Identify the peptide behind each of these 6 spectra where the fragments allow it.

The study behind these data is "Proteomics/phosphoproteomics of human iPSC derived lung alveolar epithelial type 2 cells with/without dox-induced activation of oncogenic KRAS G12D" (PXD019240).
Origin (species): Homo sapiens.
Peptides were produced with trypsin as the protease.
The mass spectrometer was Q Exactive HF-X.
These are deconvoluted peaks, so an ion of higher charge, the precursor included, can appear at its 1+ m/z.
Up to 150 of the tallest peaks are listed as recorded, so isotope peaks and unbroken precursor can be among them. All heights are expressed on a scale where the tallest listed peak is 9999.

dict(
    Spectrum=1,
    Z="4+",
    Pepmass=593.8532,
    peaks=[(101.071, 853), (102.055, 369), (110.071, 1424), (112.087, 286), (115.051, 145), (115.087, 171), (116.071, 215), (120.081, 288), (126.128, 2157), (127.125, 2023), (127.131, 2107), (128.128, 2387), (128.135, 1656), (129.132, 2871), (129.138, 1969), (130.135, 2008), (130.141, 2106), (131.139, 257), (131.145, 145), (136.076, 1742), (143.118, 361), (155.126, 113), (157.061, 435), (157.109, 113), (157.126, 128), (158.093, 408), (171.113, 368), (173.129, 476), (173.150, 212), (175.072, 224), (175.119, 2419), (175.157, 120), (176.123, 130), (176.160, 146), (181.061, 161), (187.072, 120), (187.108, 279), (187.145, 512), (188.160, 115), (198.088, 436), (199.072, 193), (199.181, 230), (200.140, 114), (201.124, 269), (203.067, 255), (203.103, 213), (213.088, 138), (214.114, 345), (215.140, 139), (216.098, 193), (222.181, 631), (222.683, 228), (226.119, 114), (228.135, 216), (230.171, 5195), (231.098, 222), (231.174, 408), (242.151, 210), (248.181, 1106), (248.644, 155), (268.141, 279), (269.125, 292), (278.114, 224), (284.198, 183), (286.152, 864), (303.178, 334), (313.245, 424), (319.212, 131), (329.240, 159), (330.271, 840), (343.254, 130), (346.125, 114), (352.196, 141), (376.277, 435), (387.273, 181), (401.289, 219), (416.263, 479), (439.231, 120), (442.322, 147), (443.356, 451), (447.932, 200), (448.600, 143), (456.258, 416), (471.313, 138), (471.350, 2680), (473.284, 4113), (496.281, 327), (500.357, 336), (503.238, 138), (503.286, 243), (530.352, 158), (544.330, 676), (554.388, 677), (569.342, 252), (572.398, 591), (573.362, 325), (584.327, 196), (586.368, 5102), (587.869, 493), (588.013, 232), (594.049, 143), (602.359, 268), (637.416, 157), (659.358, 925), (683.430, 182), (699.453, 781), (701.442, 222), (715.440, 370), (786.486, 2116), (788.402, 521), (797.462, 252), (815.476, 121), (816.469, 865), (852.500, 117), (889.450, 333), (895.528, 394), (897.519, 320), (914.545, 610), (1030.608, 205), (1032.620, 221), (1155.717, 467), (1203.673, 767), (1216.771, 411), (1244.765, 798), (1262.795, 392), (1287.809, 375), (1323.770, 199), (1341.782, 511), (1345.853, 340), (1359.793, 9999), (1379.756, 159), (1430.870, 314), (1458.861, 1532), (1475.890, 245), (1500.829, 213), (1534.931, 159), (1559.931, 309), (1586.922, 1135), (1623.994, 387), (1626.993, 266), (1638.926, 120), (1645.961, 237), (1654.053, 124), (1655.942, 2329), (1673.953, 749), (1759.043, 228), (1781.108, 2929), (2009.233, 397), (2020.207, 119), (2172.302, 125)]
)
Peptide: no peptide assigned

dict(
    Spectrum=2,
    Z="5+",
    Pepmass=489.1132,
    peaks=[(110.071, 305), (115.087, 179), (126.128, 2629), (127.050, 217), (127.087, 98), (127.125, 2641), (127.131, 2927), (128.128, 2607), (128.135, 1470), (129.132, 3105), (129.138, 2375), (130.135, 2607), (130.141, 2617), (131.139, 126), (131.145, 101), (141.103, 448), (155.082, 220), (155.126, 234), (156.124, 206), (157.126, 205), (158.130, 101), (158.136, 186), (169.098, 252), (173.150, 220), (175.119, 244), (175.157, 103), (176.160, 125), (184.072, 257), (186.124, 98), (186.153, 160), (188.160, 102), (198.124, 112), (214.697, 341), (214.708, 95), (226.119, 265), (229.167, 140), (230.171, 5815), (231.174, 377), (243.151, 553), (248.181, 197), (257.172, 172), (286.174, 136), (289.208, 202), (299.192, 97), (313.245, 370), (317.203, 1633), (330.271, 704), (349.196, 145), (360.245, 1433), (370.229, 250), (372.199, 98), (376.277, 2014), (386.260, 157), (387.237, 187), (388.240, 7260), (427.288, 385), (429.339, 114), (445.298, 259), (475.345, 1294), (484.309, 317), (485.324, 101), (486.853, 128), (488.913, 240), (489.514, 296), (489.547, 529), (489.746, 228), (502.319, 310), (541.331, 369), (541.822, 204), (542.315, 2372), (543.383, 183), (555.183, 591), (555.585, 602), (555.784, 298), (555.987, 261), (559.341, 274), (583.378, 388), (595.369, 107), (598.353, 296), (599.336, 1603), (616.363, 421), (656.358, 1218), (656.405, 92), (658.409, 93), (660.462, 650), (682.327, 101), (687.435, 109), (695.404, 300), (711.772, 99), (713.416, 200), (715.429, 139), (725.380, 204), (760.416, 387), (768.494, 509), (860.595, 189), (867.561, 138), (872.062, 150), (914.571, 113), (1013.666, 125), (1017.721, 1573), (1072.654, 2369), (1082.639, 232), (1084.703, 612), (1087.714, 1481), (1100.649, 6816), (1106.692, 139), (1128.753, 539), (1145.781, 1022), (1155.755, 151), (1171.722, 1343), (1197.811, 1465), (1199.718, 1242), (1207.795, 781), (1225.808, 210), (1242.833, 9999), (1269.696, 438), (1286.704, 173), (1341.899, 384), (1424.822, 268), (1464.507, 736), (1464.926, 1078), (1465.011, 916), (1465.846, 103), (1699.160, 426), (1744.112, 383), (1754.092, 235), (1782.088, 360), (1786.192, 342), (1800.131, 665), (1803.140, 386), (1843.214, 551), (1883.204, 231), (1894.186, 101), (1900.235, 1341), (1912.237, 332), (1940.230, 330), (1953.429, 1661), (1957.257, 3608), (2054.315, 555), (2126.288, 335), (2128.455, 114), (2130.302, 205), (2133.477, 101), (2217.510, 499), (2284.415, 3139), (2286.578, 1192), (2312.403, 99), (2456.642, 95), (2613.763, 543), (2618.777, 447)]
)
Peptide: unidentified

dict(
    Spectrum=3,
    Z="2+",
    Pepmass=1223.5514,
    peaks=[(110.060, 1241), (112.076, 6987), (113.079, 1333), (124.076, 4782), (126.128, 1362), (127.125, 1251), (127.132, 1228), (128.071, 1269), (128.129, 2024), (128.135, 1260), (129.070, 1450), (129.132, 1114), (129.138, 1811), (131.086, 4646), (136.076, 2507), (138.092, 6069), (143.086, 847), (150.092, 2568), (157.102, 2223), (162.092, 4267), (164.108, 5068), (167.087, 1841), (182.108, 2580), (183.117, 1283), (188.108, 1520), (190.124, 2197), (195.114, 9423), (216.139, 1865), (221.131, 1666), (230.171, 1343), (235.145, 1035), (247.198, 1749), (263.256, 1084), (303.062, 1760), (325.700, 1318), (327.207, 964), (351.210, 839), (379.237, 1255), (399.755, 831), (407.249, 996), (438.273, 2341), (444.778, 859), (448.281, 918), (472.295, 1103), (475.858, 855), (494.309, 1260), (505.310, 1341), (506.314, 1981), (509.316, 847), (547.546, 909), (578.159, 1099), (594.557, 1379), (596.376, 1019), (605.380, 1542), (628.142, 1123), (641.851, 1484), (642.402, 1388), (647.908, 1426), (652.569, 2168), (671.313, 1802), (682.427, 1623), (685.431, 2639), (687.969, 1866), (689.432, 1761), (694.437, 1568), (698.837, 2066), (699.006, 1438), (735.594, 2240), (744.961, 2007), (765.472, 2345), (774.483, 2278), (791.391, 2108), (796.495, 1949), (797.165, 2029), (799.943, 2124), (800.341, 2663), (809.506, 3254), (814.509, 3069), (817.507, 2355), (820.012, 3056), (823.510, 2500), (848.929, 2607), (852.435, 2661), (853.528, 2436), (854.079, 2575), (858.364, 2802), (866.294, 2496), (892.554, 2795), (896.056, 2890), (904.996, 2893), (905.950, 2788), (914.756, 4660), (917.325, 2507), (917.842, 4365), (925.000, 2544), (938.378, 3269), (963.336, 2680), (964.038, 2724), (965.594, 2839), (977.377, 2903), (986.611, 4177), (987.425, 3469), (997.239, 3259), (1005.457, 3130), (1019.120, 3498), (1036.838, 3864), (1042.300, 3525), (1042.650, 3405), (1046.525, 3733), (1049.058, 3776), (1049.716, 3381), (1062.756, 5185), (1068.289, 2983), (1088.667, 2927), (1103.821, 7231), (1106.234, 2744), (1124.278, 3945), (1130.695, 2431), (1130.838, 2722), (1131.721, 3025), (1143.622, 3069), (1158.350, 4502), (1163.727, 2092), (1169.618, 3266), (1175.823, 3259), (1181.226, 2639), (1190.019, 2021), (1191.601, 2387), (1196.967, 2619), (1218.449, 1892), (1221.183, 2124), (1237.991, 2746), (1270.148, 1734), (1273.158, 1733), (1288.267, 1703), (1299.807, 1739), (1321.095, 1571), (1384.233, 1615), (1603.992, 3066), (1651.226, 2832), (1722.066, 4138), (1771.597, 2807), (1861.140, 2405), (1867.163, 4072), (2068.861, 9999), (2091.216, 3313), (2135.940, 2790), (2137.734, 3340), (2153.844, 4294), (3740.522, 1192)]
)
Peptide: unassigned

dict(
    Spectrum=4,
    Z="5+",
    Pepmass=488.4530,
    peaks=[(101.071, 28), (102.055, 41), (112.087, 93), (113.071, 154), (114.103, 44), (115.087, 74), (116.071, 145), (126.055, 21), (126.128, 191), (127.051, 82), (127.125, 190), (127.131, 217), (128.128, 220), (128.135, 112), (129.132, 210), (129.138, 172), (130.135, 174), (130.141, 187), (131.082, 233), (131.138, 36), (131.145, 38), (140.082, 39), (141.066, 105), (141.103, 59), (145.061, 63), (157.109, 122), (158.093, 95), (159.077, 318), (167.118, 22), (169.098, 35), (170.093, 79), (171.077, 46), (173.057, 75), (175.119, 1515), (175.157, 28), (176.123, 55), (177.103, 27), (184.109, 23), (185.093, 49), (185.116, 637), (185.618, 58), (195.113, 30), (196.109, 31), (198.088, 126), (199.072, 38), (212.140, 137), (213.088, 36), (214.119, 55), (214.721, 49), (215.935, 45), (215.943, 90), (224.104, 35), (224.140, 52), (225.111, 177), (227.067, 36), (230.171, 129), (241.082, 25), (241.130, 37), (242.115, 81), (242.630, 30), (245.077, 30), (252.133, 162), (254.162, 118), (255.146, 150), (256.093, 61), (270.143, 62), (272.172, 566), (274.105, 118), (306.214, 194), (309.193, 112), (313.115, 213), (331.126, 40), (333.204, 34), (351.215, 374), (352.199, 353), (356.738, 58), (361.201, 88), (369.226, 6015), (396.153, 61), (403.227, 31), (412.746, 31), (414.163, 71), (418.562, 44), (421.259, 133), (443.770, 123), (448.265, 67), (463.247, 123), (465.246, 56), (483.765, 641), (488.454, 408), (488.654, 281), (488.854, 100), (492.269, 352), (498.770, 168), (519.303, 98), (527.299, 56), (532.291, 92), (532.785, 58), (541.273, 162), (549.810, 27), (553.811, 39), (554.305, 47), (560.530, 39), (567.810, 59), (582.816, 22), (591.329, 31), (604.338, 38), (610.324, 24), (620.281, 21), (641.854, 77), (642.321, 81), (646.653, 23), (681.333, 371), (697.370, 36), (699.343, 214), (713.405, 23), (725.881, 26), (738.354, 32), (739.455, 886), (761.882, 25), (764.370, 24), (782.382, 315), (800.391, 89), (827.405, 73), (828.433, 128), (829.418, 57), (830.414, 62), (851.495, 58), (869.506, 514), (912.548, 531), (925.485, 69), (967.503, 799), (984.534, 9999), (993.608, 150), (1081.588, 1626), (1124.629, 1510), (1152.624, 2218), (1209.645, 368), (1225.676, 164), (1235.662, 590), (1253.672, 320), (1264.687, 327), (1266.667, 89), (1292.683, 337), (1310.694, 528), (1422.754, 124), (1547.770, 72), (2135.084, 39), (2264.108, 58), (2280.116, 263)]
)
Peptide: [TMT6plex]-RC[Carbamidomethyl]MPARPGFPSSPAPGSSPPR (tentative)
Peak labels:
112.087  Imm-R-17
126.128  tag reporter
127.125  tag reporter
127.131  tag reporter
128.128  tag reporter
128.135  tag reporter
129.132  tag reporter
129.138  tag reporter
130.135  tag reporter
130.141  tag reporter
131.138  tag reporter
131.145  tag reporter
157.109  y1-18
158.093  y1-17
175.119  y1
176.123  y1 isotope
185.116  y3(2+)
185.618  y3(2+) isotope
224.104  PGS-18 internal
230.171  whole tag
242.115  PGS internal
254.162  y2-18
255.146  y2-17
272.172  y2
351.215  y3-18
352.199  y3-17
369.226  y3
488.454  prec(5+)
488.654  prec(5+) isotope
488.854  prec(5+) 2nd isotope
492.269  b6-18(2+)
541.273  b7-17(2+)
642.321  y13(2+)
697.370  y7
827.405  b13-17(2+)
2264.108  b20

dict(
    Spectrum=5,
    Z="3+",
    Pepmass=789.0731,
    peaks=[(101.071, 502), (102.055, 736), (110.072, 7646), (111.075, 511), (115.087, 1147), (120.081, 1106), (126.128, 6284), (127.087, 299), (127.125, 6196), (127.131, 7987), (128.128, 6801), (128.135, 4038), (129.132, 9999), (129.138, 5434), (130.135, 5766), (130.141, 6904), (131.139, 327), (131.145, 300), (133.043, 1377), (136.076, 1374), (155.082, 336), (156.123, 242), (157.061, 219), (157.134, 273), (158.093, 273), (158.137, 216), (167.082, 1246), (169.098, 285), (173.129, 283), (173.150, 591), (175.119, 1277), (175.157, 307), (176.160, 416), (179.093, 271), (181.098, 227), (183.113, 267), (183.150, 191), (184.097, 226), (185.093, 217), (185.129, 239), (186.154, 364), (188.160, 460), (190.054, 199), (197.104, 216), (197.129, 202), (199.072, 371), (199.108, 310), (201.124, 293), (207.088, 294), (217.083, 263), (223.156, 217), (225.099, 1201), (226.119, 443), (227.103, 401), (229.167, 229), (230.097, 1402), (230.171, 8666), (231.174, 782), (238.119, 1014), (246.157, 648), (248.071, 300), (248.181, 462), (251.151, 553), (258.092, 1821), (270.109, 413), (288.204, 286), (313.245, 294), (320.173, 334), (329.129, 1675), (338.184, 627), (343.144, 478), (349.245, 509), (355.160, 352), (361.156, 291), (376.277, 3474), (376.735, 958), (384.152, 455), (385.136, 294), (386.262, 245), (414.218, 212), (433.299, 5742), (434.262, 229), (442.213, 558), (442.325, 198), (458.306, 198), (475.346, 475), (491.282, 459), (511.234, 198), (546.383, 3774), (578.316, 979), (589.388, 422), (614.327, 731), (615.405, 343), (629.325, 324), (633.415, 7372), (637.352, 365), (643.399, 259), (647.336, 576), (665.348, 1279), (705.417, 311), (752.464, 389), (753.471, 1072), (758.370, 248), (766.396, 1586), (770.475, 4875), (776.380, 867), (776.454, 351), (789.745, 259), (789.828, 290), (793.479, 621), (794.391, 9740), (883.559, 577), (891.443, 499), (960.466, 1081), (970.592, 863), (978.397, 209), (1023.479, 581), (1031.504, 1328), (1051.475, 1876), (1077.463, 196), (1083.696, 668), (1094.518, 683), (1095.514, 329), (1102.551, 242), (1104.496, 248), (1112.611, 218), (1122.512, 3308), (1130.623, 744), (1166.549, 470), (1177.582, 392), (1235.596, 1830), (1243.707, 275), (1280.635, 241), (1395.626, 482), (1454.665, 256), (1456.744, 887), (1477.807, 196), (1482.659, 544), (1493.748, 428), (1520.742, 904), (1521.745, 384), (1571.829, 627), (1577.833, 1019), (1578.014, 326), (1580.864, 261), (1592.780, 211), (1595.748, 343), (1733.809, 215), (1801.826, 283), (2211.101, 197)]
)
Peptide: unassigned

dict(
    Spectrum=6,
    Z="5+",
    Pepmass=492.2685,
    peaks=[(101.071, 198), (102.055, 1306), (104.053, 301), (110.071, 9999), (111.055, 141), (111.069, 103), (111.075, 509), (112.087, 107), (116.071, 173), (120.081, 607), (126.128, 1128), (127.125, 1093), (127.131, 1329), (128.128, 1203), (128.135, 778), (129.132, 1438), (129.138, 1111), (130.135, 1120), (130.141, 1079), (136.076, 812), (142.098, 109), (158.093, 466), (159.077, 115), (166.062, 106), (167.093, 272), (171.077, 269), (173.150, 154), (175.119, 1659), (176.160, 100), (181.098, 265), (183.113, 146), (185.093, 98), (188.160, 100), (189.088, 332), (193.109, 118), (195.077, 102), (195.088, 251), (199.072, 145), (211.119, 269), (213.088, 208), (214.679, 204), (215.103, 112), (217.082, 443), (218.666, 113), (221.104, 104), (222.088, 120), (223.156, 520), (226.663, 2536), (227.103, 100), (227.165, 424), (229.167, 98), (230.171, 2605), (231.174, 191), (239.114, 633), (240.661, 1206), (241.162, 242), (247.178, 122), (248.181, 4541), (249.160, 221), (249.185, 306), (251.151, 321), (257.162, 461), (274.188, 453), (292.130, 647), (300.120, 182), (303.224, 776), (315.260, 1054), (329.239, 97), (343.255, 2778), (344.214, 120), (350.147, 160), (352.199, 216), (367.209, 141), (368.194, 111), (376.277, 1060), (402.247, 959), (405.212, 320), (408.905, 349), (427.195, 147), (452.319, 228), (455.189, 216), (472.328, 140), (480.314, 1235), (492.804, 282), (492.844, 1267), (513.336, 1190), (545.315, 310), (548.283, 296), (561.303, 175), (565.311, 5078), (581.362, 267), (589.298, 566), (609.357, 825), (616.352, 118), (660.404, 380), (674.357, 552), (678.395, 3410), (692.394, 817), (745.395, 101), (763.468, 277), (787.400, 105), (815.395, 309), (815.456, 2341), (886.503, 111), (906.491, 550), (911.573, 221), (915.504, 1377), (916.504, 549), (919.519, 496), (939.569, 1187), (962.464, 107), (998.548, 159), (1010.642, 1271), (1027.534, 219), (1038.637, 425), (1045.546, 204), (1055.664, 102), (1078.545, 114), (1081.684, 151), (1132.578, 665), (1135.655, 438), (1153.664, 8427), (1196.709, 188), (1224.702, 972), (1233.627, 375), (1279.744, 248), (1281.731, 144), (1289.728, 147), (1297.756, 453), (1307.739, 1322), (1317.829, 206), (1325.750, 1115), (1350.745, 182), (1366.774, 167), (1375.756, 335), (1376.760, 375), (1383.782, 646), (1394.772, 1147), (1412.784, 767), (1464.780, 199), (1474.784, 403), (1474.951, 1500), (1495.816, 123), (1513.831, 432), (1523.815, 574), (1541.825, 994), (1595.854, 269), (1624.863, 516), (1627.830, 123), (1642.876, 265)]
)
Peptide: [Acetyl]-MPRQFPK[TMT6plex]LNISEVDEQVR (tentative)
Peak labels:
101.071  Imm-Q
102.055  Imm-E
104.053  Imm-M
112.087  Imm-R-17
120.081  Imm-F
126.128  tag reporter
127.125  tag reporter
127.131  tag reporter
128.128  tag reporter
128.135  tag reporter
129.132  tag reporter
129.138  tag reporter
130.135  tag reporter
130.141  tag reporter
158.093  y1-17
175.119  y1
230.171  whole tag
231.174  whole tag isotope
257.162  y2-17
274.188  y2
402.247  y3
692.394  b9(2+)
1383.782  b9